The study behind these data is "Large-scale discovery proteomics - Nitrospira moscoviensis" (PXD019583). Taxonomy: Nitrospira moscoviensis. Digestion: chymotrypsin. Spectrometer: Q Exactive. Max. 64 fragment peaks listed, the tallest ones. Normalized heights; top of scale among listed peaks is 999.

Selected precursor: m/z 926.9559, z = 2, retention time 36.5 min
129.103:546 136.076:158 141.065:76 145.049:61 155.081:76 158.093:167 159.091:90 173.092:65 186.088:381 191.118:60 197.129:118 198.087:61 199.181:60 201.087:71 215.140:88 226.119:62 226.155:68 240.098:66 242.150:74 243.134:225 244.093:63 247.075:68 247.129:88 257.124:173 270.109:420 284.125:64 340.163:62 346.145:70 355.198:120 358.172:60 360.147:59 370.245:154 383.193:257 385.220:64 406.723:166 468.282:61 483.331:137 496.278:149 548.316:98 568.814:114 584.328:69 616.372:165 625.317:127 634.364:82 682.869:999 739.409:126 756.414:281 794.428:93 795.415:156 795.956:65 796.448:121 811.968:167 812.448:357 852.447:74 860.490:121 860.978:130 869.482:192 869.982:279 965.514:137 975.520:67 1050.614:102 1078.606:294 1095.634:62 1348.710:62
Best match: NAATEEYVDMIKAGIID
Match probability: 0.90
Calculated mass: 1851.8924 Da; Precursor mass error: +2.6 ppm; Backbone bonds with an ion: 7 of 16; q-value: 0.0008; Peptide ends: one end was not made by the enzyme
Ion assignments: y2 at 247.129, y6 at 616.372, y8 at 860.490, y9 at 975.520, b2 at 186.088, b3 at 257.124, b4 at 358.172, b3-NH3 at 240.098, b4-H2O at 340.163, a2 at 158.093, Y immonium at 136.076